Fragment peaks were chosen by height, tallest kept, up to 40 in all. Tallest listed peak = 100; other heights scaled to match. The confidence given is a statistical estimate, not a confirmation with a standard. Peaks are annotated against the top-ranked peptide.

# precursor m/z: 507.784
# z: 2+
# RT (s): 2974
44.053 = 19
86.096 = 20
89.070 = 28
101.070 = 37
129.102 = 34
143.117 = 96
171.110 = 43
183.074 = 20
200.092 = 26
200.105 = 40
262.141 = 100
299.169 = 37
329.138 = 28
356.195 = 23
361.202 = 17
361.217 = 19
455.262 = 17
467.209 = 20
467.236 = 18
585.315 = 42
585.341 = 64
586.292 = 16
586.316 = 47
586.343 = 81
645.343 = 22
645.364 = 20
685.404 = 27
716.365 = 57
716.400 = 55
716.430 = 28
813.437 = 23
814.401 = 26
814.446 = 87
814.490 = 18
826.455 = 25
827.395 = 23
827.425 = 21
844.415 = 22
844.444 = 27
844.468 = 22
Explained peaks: L/I immonium (86.096) | Q immonium (101.070) | a2 (143.117) | b2 (171.110) | y2 (262.141) | b3 (299.169) | internal AANV (356.195) | y3 (361.202) | y6 (645.364) | y7 (716.400) | y8-H2O (826.455) | y8-NH3 (827.425) | y8 (844.444)
Match: GLQAANVVKD
Confidence: very high
Theoretical neutral mass: 1013.5506 Da | Backbone bonds with an ion: 5 of 9 | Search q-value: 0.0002 | Organism: Limosilactobacillus reuteri | Neutral mass: 1013.553 Da

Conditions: Experimental condition: organism: Lactobacillus reuteri; strain: ATCC 23272; material: cell pellet; time: 60 h growth; medium: MRS broth, anaerobic. Digestion of the proteins employed trypsin. Source instrument: TripleTOF 5600.